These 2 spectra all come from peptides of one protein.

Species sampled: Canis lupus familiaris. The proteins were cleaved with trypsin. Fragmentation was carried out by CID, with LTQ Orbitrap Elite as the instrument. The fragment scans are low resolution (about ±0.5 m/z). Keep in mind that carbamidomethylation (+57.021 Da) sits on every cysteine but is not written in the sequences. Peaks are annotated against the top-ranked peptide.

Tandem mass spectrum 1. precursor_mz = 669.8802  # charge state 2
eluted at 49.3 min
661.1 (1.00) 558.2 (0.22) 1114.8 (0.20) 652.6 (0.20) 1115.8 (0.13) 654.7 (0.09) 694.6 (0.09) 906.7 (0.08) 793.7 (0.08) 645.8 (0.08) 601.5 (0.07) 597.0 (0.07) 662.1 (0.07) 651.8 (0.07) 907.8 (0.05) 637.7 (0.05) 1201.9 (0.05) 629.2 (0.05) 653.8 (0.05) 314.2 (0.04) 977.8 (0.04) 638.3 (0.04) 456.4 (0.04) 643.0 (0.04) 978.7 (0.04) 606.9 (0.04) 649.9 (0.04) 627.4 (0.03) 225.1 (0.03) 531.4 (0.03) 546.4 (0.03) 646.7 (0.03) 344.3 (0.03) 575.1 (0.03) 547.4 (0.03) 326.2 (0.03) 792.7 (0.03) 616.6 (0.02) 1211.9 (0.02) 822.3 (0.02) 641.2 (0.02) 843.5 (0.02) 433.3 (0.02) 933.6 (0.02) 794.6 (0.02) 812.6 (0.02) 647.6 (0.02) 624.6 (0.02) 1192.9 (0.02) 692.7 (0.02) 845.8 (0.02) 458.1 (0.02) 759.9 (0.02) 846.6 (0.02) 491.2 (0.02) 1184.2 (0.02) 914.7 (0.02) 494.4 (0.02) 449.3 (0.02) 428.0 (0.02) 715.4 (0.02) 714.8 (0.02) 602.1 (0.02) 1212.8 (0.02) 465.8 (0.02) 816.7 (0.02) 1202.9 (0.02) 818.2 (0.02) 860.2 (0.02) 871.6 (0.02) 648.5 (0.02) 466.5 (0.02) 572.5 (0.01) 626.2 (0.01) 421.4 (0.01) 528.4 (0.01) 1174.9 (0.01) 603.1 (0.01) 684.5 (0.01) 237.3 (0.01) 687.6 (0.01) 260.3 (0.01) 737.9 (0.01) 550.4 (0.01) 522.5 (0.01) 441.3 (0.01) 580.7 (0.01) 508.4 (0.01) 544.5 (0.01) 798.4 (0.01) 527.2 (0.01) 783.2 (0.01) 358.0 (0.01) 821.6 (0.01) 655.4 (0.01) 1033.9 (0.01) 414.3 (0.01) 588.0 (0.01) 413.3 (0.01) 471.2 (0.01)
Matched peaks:
694.6  y6+
793.7  y7+ +V
906.7  y8+ +L
977.8  y9+ +A
1114.8  y10+ +H
558.2  y10++
1201.9  y11+ +S
601.5  y11++
225.1  b2+ +HS
433.3  b4+ +HA
546.4  b5+ +L
845.8  b8+ +VSL
1192.9  b11+ +SFL
344.3  b3-H2O+
627.4  b6-H2O+
661.1  p-H2O++
794.6  y7+ isotope
907.8  y8+ isotope
1115.8  y10+ isotope
1202.9  y11+ isotope
Leading candidate: HSHALVSLSFLK
Estimated confidence: 0.99

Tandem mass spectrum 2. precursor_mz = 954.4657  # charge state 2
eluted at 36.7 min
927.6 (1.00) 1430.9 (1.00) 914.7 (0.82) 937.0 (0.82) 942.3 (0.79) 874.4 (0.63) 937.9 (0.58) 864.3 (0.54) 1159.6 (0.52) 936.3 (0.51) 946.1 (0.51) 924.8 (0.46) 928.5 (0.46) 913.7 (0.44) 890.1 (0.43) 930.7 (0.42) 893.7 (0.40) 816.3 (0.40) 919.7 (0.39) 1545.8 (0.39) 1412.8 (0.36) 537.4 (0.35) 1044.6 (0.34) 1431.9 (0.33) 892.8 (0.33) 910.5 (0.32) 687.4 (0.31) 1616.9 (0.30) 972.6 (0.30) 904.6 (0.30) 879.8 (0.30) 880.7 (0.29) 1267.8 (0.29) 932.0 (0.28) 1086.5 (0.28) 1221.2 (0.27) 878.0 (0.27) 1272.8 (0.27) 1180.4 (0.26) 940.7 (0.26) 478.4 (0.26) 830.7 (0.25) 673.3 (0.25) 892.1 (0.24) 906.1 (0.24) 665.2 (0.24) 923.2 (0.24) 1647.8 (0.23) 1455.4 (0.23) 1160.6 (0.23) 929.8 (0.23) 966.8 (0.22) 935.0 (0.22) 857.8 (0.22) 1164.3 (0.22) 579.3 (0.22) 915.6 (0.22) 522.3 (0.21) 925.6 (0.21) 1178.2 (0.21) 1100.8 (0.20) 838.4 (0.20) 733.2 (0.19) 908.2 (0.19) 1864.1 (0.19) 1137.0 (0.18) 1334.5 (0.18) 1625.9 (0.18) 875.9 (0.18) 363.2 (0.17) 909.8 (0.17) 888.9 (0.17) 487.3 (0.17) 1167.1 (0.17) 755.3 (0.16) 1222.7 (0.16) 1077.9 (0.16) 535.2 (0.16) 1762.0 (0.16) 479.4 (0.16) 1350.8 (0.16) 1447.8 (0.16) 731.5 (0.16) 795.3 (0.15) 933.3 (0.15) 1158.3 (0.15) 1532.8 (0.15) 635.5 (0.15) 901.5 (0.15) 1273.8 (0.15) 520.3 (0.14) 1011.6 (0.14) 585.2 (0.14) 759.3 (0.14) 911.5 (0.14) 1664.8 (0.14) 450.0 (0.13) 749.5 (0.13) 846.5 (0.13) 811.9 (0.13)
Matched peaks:
487.3  y4+
687.4  y6+ +VT
816.3  y7+ +E
1044.6  y9+ +VE
1159.6  y10+ +D
1272.8  y11+ +I
1430.9  y13+ +GT
1545.8  y14+ +D
1616.9  y15+ +A
363.2  b3+ +KYA
478.4  b4+ +D
535.2  b5+ +G
749.5  b7+ +TI
864.3  b8+ +D
1664.8  b15+
731.5  b7-H2O+
846.5  b8-H2O+
1532.8  b14-H2O+
1647.8  b15-NH3+
1160.6  y10+ isotope
1273.8  y11+ isotope
1431.9  y13+ isotope
Leading candidate: KYADGTIDVEEVTENPK
Estimated confidence: 0.99

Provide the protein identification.
Tyrosine-protein kinase receptor (IGF1R, A0A8C0Z5V2).

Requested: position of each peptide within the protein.
HSHALVSLSFLK (450-461), KYADGTIDVEEVTENPK (730-746).

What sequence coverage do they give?
Together they cover 29 out of 1425 residues (2%).